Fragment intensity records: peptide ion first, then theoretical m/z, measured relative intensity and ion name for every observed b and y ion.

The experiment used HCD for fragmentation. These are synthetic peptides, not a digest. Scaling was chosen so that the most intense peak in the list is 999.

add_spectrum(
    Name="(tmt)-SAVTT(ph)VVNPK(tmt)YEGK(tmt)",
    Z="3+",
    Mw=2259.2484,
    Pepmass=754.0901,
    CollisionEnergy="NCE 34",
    peak_mz=np.array([317.202, 376.276, 388.239, 433.297, 487.308, 541.834, 562.340, 588.355, 590.361, 647.382, 696.916, 725.403, 746.450, 1081.549, 1179.714, 1293.757]),
    intensity=np.array([160, 170, 280, 270, 320, 30, 120, 110, 999, 490, 170, 190, 250, 20, 70, 30]),
    ion=["b1", "y1", "b2", "y2", "b3", "y5²⁺", "y3", "b4", "y6²⁺", "y7²⁺", "y8²⁺", "y4", "y9²⁺", "b8", "y6", "y7"]
)

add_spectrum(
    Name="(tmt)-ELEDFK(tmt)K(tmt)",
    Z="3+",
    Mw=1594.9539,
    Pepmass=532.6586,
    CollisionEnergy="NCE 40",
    peak_mz=np.array([359.213, 367.270, 376.276, 440.805, 472.297, 498.318, 562.839, 601.339, 610.850, 619.381, 716.366, 733.534, 863.435, 995.629, 1124.672]),
    intensity=np.array([629, 80, 759, 999, 210, 150, 110, 300, 90, 330, 989, 30, 150, 50, 50]),
    ion=["b1", "y2²⁺", "y1", "y3²⁺", "b2", "y4²⁺", "y5²⁺", "b3", "b6²⁺", "y6²⁺", "b4", "y2", "b5", "y4", "y5"]
)

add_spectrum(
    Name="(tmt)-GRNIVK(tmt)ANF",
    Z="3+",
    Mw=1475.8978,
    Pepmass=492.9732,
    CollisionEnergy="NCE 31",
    peak_mz=np.array([166.086, 222.150, 279.172, 280.129, 335.714, 385.248, 557.336, 563.877, 599.395, 656.417, 708.424, 769.488, 807.493, 920.577, 1034.620]),
    intensity=np.array([719, 320, 400, 200, 200, 120, 560, 240, 200, 240, 999, 240, 439, 320, 240]),
    ion=["y1", "b2²⁺", "b3²⁺", "y2", "b4²⁺", "b5²⁺", "b3", "b6²⁺", "b7²⁺", "b8²⁺", "y4", "b5", "y5", "y6", "y7"]
)

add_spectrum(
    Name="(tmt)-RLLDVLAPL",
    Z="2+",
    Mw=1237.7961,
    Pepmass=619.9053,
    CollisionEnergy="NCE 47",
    peak_mz=np.array([229.155, 300.192, 364.237, 386.271, 413.276, 413.771, 470.313, 499.355, 612.439, 727.466, 826.535, 939.619]),
    intensity=np.array([619, 20, 999, 70, 60, 90, 40, 20, 30, 450, 90, 40]),
    ion=["y2", "y3", "b4²⁺", "b1", "y4", "b5²⁺", "b6²⁺", "b2", "b3", "b4", "b5", "b6"]
)

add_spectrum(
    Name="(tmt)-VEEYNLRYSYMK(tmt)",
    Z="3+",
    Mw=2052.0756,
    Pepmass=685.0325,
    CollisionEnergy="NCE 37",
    peak_mz=np.array([329.239, 376.276, 458.281, 507.316, 567.311, 587.324, 595.334, 652.355, 670.380, 733.887, 750.387, 757.412, 773.891, 798.408, 839.411, 862.929, 864.430, 920.475, 977.514]),
    intensity=np.array([240, 609, 310, 420, 360, 709, 160, 100, 490, 450, 519, 839, 140, 440, 130, 619, 999, 969, 250]),
    ion=["b1", "y1", "b2", "y2", "b7²⁺", "b3", "y7²⁺", "y8²⁺", "y3", "y9²⁺", "b4", "y4", "b10²⁺", "y10²⁺", "b11²⁺", "y11²⁺", "b5", "y5", "b6"]
)

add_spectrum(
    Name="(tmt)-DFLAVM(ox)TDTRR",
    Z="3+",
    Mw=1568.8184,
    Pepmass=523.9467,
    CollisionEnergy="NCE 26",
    peak_mz=np.array([166.114, 175.119, 216.638, 274.151, 324.675, 345.197, 398.193, 432.268, 447.727, 483.245, 492.266, 547.295, 605.350, 613.322, 648.342, 676.387, 698.361, 775.455, 795.378, 1138.565]),
    intensity=np.array([20, 210, 999, 50, 50, 70, 40, 30, 30, 20, 110, 30, 180, 60, 60, 529, 180, 210, 20, 200]),
    ion=["y2²⁺", "y1", "y3²⁺", "y4²⁺", "y5²⁺", "b1", "y6²⁺", "y3", "y7²⁺", "y8²⁺", "b2", "y4", "b3", "y10²⁺", "y5", "b4", "b10²⁺", "b5", "y6", "b8"]
)

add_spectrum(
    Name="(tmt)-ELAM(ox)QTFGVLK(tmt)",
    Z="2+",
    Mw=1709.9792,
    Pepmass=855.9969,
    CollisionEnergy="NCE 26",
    peak_mz=np.array([359.213, 376.276, 472.297, 489.360, 543.334, 588.428, 645.450, 676.894, 690.369, 792.518, 818.428, 893.566, 919.476, 1021.624, 1066.544, 1123.566, 1168.660, 1222.634, 1239.697, 1335.718, 1352.781]),
    intensity=np.array([699, 999, 649, 749, 679, 160, 619, 40, 300, 549, 290, 519, 270, 320, 190, 130, 190, 340, 280, 350, 210]),
    ion=["b1", "y1", "b2", "y2", "b3", "y3", "y4", "y10²⁺", "b4", "y5", "b5", "y6", "b6", "y7", "b7", "b8", "y8", "b9", "y9", "b10", "y10"]
)

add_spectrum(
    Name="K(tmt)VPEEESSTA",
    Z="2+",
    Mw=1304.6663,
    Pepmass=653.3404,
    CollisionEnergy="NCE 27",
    peak_mz=np.array([191.103, 278.135, 365.167, 406.739, 457.334, 471.261, 514.777, 558.293, 608.817, 683.429, 812.472, 849.347, 941.514, 1028.546, 1115.578]),
    intensity=np.array([200, 70, 70, 70, 999, 330, 330, 130, 100, 140, 170, 280, 250, 240, 80]),
    ion=["y2", "y3", "y4", "b5²⁺", "b2", "b6²⁺", "b7²⁺", "b8²⁺", "b9²⁺", "b4", "b5", "y8", "b6", "b7", "b8"]
)